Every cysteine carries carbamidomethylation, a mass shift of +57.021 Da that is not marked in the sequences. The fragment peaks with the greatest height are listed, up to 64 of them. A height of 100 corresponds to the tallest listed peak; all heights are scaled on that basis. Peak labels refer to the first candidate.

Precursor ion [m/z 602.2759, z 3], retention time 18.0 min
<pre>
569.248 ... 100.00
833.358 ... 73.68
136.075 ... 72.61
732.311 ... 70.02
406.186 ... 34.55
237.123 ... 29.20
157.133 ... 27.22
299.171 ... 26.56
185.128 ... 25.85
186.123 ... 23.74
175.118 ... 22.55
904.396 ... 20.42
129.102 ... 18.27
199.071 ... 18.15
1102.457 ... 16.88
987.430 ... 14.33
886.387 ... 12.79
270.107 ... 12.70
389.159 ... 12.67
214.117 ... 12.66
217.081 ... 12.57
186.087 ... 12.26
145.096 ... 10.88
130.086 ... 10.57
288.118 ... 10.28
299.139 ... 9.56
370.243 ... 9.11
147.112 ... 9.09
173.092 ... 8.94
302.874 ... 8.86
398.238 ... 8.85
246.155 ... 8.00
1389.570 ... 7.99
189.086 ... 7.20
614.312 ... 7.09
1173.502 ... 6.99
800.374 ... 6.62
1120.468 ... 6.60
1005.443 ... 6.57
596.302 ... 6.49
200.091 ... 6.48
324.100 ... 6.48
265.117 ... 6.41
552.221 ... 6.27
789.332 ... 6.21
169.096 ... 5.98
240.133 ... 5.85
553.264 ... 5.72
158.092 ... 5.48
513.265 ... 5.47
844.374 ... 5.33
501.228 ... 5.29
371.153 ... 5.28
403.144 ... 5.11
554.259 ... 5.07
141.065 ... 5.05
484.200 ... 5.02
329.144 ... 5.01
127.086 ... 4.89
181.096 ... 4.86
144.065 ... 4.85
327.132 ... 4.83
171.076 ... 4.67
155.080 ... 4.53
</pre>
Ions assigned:
y1 175.118
y2 246.155
y3 406.186
y4 569.248
y5 732.311
y6 833.358
y7 904.396
y8 1005.443
y9 1120.468
b2 185.128
b3 299.171
b4 398.238
b5 513.265
b6 614.312
b8 800.374
y1-NH3 158.092
y3-NH3 389.159
y4-NH3 552.221
y7-H2O 886.387
y8-H2O 987.430
y9-H2O 1102.457
y10-H2O 1173.502
y12-H2O 1389.570
b6-H2O 596.302
a2 157.133
a4 370.243
internal TA-CO 145.096
internal TA-H2O 155.080
internal TA 173.092
internal AN 186.087
internal NV-CO 186.123
internal DT-CO 189.086
internal DT-H2O 199.071
internal NV 214.117
internal DT 217.081
internal TY-CO 237.123
internal TY 265.117
internal DTA-H2O 270.107
internal DTA 288.118
internal YY-CO 299.139
internal YC 324.100
internal YY 327.132
internal NVD 329.144
internal DTAD 403.144
imm. Y 136.075
Candidate peptides:
1. IANVDTADTATYYCAR (99%)
PTMs: only the fixed ones; Calculated monoisotopic mass: 1803.8098 Da; Matched intensity: 87%; From protein: Immunoglobulin heavy variable 8-8 (Ighv8-8, A0A0A6YXQ0); Protein positions: 103-118; Taxon: Mus musculus; Residues whose order the peaks leave open: I1-A2

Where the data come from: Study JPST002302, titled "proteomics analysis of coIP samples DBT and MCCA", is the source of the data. The sample was sourced from Mus musculus. Conditions of this sample: genotype: wild type; treatment: IgG control pull-down. The peptides come from proteins digested with trypsin. These are HCD spectra acquired on Q Exactive.